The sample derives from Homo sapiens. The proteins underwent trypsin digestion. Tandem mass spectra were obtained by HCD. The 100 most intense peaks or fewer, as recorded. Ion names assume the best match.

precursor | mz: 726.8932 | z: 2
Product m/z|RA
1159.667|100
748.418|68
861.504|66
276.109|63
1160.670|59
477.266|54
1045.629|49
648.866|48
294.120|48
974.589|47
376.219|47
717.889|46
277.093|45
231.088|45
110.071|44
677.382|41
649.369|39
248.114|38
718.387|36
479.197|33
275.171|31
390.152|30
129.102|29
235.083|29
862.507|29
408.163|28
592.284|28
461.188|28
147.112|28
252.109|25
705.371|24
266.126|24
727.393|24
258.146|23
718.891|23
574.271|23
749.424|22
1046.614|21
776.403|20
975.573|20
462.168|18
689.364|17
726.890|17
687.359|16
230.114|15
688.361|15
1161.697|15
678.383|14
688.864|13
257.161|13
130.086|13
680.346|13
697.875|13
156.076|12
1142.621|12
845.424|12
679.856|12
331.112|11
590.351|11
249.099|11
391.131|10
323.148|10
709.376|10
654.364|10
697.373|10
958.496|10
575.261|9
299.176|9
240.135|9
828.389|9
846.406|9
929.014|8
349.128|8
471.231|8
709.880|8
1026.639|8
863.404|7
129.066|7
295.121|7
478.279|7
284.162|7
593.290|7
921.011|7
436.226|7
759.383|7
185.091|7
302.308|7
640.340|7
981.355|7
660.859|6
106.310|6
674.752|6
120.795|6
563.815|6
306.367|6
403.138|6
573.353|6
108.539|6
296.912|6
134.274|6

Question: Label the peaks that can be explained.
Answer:
110.071	Imm-H
129.066	a1
129.102	y1-H2O
130.086	y1-NH3
147.112	y1
230.114	internal-TQ
252.109	internal-HN
257.161	y2-H2O
258.146	y2-NH3
266.126	a2
275.171	y2
276.109	b2-H2O
277.093	b2-NH3
294.120	b2
295.121	b2 isotope
323.148	internal-HNA
376.219	y3
390.152	b3-H2O
391.131	b3-NH3
408.163	b3
461.188	b4-H2O
477.266	y4
479.197	b4
574.271	b5-H2O
575.261	b5-NH3
590.351	y5
592.284	b5
593.290	b5 isotope
648.866	y12(2+)
649.369	y12(2+) isotope
677.382	y6
678.383	y6 isotope
687.359	b6-H2O
705.371	b6
717.889	parent-H2O(2+)
718.387	parent-H2O(2+) isotope
718.891	parent-H2O(2+) 2nd isotope
726.890	parent(2+)
727.393	parent(2+) isotope
748.418	y7
749.424	y7 isotope
759.383	b7-NH3
776.403	b7
845.424	b8-H2O
846.406	b8-NH3
861.504	y8
862.507	y8 isotope
974.589	y9
1045.629	y10
1159.667	y11
1160.670	y11 isotope

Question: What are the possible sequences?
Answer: [Acetyl]-NHNALLASLTTQK, probability 99%

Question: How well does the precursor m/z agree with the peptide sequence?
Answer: Error -1.0 ppm vs. calculated m/z 726.8939.

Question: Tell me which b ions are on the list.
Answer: b2, b3, b4, b5, b6 and b7.

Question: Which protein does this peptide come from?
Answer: Attractin (ATRN, O75882), residues 818 to 830.

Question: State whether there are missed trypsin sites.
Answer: None were missed.